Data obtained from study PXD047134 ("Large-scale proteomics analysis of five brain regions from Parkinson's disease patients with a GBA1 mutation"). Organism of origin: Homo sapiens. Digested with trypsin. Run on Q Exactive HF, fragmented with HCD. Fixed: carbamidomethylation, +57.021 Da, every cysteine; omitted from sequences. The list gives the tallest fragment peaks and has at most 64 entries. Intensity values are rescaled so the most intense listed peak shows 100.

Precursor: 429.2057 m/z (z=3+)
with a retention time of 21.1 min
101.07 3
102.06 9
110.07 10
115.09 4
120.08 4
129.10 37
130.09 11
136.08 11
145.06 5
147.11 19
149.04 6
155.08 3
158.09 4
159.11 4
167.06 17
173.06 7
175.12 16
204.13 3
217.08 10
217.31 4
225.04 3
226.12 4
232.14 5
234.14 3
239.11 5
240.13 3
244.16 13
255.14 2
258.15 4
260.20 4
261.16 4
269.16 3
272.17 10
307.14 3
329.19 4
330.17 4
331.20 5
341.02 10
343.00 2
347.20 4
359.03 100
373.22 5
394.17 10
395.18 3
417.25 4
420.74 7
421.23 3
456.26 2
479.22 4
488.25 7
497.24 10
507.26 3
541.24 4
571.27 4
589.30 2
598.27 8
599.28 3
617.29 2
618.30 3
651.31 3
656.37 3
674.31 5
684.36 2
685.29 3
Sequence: EGEKAPGEDTPR
Confidence: 99%
Elemental formula: C52H84N16O22 | Calculated mass: 1284.5946 Da | Mass error: +0.5 ppm | Matched intensity: 16% | Bonds covered: 6 of 11 | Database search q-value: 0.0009 | Taxon: Homo sapiens | Order not fixed by the main ion series: E1-P6
Explained peaks:
101.07 3 (?)
102.06 9 (a1)
110.07 10 (?)
115.09 4 (?)
120.08 4 (?)
129.10 37 (?)
130.09 11 (?)
136.08 11 (?)
145.06 5 (?)
147.11 19 (?)
149.04 6 (?)
155.08 3 (?)
158.09 4 (y1-NH3)
159.11 4 (?)
167.06 17 (?)
173.06 7 (?)
175.12 16 (y1)
204.13 3 (?)
217.08 10 (?)
217.31 4 (?)
225.04 3 (?)
226.12 4 (?)
232.14 5 (?)
234.14 3 (?)
239.11 5 (?)
240.13 3 (?)
244.16 13 (?)
255.14 2 (y2-NH3)
258.15 4 (?)
260.20 4 (?)
261.16 4 (?)
269.16 3 (?)
272.17 10 (y2)
307.14 3 (?)
329.19 4 (?)
330.17 4 (?)
331.20 5 (?)
341.02 10 (?)
343.00 2 (?)
347.20 4 (?)
359.03 100 (?)
373.22 5 (y3)
394.17 10 (?)
395.18 3 (?)
417.25 4 (?)
420.74 7 (?)
421.23 3 (?)
456.26 2 (?)
479.22 4 (?)
488.25 7 (y4)
497.24 10 (b5-H2O)
507.26 3 (?)
541.24 4 (?)
571.27 4 (?)
589.30 2 (?)
598.27 8 (?)
599.28 3 (y5-H2O)
617.29 2 (y5)
618.30 3 (?)
651.31 3 (b7-H2O)
656.37 3 (?)
674.31 5 (y6)
684.36 2 (?)
685.29 3 (?)